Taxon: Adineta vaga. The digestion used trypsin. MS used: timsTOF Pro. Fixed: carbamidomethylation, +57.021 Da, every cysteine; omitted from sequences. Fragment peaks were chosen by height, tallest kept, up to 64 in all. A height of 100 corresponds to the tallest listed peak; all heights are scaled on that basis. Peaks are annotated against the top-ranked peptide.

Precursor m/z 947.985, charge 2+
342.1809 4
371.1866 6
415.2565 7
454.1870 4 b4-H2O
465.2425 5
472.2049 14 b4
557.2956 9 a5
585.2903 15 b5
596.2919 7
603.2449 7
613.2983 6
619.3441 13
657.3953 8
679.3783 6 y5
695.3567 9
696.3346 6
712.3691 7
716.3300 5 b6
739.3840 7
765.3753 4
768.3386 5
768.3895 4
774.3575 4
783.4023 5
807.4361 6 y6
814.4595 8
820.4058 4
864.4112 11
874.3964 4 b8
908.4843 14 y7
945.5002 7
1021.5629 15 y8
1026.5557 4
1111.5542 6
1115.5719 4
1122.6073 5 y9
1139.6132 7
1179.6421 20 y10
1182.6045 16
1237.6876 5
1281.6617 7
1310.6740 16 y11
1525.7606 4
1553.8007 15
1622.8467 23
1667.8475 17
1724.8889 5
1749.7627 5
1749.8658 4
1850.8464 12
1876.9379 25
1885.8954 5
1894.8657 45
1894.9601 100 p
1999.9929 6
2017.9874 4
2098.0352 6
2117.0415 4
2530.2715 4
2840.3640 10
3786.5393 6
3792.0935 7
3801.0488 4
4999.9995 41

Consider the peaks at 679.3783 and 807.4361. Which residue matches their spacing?
Taking the difference yields 128.0578, in agreement with glutamine (Q), residue mass 128.0586.

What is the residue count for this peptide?
A total of 16 residues.

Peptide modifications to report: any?
No, none.

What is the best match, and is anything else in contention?
LDDQIMGTITQYDILR
Confidence: fairly confident, 95%
Not ruled out: n/a

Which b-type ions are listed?
b4, b5, b6 and b8.

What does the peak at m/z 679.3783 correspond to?
m/z: 679.3783 | Ion: y5 | Description: the last 5 residues (YDILR), charge 1+

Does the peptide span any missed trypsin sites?
It has none.

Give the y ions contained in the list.
y5, y6, y7, y8, y9, y10 and y11.